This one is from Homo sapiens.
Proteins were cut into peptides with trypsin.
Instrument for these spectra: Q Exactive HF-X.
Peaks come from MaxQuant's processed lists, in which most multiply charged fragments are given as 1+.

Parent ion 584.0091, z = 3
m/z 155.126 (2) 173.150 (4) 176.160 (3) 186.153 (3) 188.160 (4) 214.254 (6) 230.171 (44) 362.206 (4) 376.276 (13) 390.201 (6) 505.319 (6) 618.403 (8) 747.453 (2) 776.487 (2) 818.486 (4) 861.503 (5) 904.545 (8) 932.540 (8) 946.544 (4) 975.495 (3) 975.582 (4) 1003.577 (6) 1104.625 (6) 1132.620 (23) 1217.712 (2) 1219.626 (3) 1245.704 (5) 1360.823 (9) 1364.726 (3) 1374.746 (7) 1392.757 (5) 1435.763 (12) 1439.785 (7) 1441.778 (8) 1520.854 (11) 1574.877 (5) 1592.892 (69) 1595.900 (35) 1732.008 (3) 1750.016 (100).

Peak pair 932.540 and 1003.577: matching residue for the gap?
A difference of 71.037 is observed; it matches alanine (A), residue mass 71.037.

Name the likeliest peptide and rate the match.
1. [TMT6plex]-C[Carbamidomethyl]GK[TMT6plex]GAAELEK[TMT6plex]: 0.99

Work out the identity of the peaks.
[(230.171, "cleaved tag"), (362.206, "a1"), (376.276, "y1"), (390.201, "b1"), (505.319, "y2"), (618.403, "y3"), (747.453, "y4"), (776.487, "a3"), (818.486, "y5"), (861.503, "b4"), (904.545, "a5"), (932.540, "b5"), (946.544, "y7"), (975.582, "a6"), (1003.577, "b6"), (1104.625, "a7"), (1132.620, "b7"), (1217.712, "a8"), (1245.704, "b8"), (1360.823, "y9"), (1374.746, "b9"), (1750.016, "p")]

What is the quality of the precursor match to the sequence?
The calculated m/z equals 584.0094; accordingly, the error equals -0.5 ppm.

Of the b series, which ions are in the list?
b1, b4, b5, b6, b7, b8 and b9.

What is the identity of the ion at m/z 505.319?
The annotation at m/z 505.319 is y2, which stands for the last 2 residues (EK), charge 1+.

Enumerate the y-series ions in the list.
y1, y2, y3, y4, y5, y7 and y9.